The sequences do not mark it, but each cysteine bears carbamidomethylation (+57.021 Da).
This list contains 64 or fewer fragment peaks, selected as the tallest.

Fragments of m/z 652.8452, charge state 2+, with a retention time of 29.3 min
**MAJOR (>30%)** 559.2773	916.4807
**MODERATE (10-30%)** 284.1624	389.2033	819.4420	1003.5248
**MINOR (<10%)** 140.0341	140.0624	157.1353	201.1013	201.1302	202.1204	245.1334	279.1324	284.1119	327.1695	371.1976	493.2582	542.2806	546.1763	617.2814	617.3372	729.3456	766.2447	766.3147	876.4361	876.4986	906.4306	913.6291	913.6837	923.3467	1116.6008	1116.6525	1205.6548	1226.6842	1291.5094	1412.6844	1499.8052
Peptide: TSLSPFIPEASR
Match confidence: 0.90
Modified residues: none
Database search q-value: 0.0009
From protein: Uncharacterized protein LOC101493592 (LOC101493592, A0A1S2XKN2)
Location: 50-61
Precursor neutral mass: 1303.676 Da
Stretches of unproven order: T1-S2, F6-I7, P8-R12
Fragment annotation: 284.16 b3-H2O, 371.20 b4-H2O, 389.20 b4, 493.26 y9-H2O²⁺, 559.28 y5, 819.44 y7, 916.48 y8, 1003.52 y9, 1116.60 y10

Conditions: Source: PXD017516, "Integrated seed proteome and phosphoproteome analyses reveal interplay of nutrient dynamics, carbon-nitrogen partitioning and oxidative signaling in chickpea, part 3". The material is from Cicer arietinum. Experimental condition: material: seed; extract: TiO2 phosphopeptide enrichment. Peptides were produced with trypsin as the protease. Tandem mass spectra were obtained on TripleTOF 6600.